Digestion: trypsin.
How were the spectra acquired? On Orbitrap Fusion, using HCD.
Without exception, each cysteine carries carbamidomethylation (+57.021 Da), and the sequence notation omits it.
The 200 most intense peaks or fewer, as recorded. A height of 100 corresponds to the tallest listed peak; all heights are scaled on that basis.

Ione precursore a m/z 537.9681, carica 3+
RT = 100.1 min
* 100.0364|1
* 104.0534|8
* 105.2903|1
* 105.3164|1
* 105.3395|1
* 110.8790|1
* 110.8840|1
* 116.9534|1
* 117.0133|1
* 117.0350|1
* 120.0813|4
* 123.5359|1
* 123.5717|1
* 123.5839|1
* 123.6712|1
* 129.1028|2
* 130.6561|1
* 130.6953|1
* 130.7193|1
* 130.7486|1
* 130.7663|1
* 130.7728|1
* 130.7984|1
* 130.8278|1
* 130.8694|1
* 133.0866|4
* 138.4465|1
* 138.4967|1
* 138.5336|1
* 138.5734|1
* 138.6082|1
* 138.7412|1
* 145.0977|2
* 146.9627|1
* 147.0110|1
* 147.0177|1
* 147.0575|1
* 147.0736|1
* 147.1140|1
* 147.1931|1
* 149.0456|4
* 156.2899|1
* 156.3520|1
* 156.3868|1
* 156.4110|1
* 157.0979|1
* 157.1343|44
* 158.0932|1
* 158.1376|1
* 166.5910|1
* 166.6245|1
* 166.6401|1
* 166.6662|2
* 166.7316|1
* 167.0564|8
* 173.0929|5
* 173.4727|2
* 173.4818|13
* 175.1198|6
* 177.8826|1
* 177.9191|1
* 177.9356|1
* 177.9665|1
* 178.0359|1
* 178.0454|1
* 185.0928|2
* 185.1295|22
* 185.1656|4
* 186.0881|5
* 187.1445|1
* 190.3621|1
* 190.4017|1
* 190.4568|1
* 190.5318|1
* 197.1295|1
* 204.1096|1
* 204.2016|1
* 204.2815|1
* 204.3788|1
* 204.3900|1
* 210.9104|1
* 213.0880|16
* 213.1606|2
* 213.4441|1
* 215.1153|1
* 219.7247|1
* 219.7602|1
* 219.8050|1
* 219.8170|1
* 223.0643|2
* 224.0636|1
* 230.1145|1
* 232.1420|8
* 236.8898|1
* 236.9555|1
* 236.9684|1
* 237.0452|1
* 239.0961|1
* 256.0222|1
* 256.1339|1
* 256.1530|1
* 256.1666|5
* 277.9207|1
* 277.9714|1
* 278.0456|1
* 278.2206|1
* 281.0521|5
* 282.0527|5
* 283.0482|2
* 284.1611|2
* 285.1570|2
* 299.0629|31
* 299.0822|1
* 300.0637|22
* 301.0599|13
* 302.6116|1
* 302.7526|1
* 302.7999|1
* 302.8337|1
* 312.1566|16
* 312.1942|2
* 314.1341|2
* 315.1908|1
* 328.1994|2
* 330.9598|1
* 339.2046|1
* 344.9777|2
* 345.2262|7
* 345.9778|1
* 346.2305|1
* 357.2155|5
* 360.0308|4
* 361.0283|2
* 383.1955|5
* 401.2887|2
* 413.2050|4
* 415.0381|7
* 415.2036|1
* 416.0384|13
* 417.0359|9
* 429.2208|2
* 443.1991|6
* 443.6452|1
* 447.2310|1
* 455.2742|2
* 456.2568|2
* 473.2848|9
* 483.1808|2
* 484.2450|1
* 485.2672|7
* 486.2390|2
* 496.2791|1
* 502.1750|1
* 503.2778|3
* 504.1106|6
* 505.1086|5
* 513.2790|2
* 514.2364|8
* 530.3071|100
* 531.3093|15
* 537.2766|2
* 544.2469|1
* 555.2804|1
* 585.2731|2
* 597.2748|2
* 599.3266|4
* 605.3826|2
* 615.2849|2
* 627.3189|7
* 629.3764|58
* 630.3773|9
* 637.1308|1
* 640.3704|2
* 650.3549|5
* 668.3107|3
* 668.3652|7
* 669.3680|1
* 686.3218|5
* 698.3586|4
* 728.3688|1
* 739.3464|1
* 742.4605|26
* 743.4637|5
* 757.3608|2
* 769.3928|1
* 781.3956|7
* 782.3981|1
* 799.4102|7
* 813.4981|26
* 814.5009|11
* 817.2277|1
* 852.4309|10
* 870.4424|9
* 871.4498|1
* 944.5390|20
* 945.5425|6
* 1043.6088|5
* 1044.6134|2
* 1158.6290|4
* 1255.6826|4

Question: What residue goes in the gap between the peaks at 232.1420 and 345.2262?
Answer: gap=113.0842; residue=leucine or isoleucine (L/I); residue mass=113.0841

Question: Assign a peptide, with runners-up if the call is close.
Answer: AIATPDVMALVGQIGR (very high)

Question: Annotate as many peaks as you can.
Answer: 104.0534 imm M; 129.1028 VG-28 internal; 145.0977 AT-28 internal; 157.0979 VG internal; 157.1343 a2; 158.0932 y1-17; 158.1376 a2+i; 173.0929 AT internal; 175.1198 y1; 185.0928 PD-28 internal; 185.1295 b2; 185.1656 LV-28 internal; 186.0881 GQ internal; 213.0880 PD internal; 213.1606 LV internal; 215.1153 y2-17; 232.1420 y2; 256.1666 b3; 285.1570 VGQ internal; 312.1566 PDV internal; 314.1341 TPD internal; 315.1908 y6(2+); 328.1994 y3-17; 339.2046 b4-18; 345.2262 y3; 346.2305 y3+i; 357.2155 b4; 413.2050 TPDV internal; 443.1991 PDVM internal; 455.2742 y4-18; 456.2568 y4-17; 473.2848 y4; 513.2790 y5-17; 514.2364 PDVMA internal; 530.3071 y5; 531.3093 y5+i; 627.3189 PDVMAL internal; 629.3764 y6; 630.3773 y6+i; 640.3704 a7; 650.3549 b7-18; 668.3652 b7; 669.3680 b7+i; 742.4605 y7; 743.4637 y7+i; 781.3956 b8-18; 782.3981 b8-18+i; 799.4102 b8; 813.4981 y8; 814.5009 y8+i; 852.4309 b9-18; 870.4424 b9; 871.4498 b9+i; 944.5390 y9; 945.5425 y9+i; 1043.6088 y10; 1044.6134 y10+i; 1158.6290 y11; 1255.6826 y12

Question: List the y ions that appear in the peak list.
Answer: y1, y2, y3, y4, y5, y6, y7, y8, y9, y10, y11 and y12.

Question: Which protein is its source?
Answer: Large ribosomal subunit protein uL1 (rplA, Q727D0), residues 114 to 129.

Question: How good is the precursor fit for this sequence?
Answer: Referenced to the computed m/z of 537.9677, the error is +0.7 ppm.